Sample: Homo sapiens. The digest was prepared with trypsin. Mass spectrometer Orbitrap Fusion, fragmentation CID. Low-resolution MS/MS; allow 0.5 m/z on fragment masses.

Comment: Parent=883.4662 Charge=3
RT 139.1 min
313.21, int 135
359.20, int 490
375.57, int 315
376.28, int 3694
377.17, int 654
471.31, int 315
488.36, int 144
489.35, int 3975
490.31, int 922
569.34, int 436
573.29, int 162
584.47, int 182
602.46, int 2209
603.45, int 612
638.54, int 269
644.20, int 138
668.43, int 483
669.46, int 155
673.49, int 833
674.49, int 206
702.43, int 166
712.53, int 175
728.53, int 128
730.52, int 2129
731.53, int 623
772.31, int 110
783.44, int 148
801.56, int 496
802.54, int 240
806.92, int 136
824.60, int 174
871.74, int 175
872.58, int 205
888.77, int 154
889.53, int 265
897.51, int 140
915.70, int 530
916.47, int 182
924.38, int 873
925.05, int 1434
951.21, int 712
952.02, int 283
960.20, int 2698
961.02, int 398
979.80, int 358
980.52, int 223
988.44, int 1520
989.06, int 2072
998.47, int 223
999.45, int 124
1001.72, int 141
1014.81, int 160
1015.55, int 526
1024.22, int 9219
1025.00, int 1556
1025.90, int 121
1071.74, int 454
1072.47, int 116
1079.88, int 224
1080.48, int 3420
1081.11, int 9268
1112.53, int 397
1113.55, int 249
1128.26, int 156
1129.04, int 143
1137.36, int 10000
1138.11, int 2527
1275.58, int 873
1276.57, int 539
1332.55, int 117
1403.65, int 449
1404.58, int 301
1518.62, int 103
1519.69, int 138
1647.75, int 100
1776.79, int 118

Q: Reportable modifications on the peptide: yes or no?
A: Reportable modification: yes; a TMT 6/10/11-plex tag on the N-terminus and a TMT 6/10/11-plex tag on K21.

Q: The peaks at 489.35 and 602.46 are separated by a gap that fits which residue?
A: The spacing comes out at 113.11. That corresponds to leucine or isoleucine (L/I), residue mass 113.08.

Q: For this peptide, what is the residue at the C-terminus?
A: K (lysine).

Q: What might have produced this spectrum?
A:
* (+229.16)-EPIVDNTNYGADEEAAGALLK(+229.16) 99%

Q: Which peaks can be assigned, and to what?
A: 359.20 -> b1; 376.28 -> y1; 377.17 -> y1 isotope; 471.31 -> y2-H2O; 489.35 -> y2; 490.31 -> y2 isotope; 569.34 -> b3; 602.46 -> y3; 603.45 -> y3 isotope; 668.43 -> b4; 669.46 -> b4 isotope; 673.49 -> y4; 674.49 -> y4 isotope; 730.52 -> y5; 731.53 -> y5 isotope; 801.56 -> y6; 802.54 -> y6 isotope; 872.58 -> y7; 897.51 -> b6; 924.38 -> b15²⁺ or y16-H2O²⁺; 960.20 -> b16²⁺; 980.52 -> b7-H2O; 988.44 -> b17²⁺; 998.47 -> b7; 999.45 -> b7 isotope; 1024.22 -> b18²⁺; 1071.74 -> b19-H2O²⁺; 1080.48 -> b19²⁺; 1112.53 -> b8; 1113.55 -> b8 isotope; 1137.36 -> b20²⁺; 1275.58 -> b9; 1276.57 -> b9 isotope; 1403.65 -> b11; 1404.58 -> b11 isotope; 1647.75 -> b13; 1776.79 -> b14

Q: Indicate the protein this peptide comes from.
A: Spectrin alpha chain, erythrocytic 1 (SPTA1, P02549), residues 919 to 939.

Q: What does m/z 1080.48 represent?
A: That's b19²⁺ at m/z 1080.48, in other words the first 19 residues (EPIVDNTNYGADEEAAGAL), charge 2+.